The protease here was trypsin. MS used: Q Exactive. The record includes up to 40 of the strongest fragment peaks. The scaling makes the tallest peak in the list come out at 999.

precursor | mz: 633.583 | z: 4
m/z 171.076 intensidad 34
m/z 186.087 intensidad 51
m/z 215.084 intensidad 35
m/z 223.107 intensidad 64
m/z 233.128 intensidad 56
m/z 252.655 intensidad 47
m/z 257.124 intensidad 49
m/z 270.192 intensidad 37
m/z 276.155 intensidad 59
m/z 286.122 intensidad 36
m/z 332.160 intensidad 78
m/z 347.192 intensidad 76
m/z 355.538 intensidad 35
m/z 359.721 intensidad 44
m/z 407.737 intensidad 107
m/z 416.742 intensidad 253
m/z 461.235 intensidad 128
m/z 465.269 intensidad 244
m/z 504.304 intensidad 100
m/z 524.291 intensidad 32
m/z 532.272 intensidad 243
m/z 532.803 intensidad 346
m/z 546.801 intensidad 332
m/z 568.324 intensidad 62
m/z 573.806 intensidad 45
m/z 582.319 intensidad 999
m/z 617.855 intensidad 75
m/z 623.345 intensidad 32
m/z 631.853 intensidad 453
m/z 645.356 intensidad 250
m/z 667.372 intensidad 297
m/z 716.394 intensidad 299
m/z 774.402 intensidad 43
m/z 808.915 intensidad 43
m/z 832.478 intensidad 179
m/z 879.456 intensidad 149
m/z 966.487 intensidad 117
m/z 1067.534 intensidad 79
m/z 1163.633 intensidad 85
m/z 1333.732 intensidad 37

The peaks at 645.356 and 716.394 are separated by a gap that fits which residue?
The separation is 71.038, consistent with alanine (A) at residue mass 71.037.

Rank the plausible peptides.
RLPHLTNPYAVAMTSYALANAEK
ID confidence: very high, 99%

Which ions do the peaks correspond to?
[(186.087, "AN internal"), (252.655, "b4++"), (257.124, "ANA internal"), (270.192, "b2+"), (276.155, "y2+"), (332.160, "PYA internal"), (347.192, "y3+"), (359.721, "b6++"), (407.737, "b7-H2O++"), (416.742, "b7++"), (461.235, "y4+"), (465.269, "b8++"), (504.304, "b4+"), (532.272, "y5+"), (546.801, "b9++"), (573.806, "b10-NH3++"), (582.319, "b10++"), (623.345, "b11-NH3++"), (631.853, "b11++"), (645.356, "y6+"), (667.372, "b12++"), (716.394, "y7+"), (832.478, "b7+"), (879.456, "y8+"), (966.487, "y9+"), (1067.534, "y10+"), (1163.633, "b10+"), (1333.732, "b12+")]

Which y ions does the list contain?
y2, y3, y4, y5, y6, y7, y8, y9 and y10.

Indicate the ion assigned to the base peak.
Peak at m/z 582.319, assigned b10++: the first 10 residues (RLPHLTNPYA), charge 2+.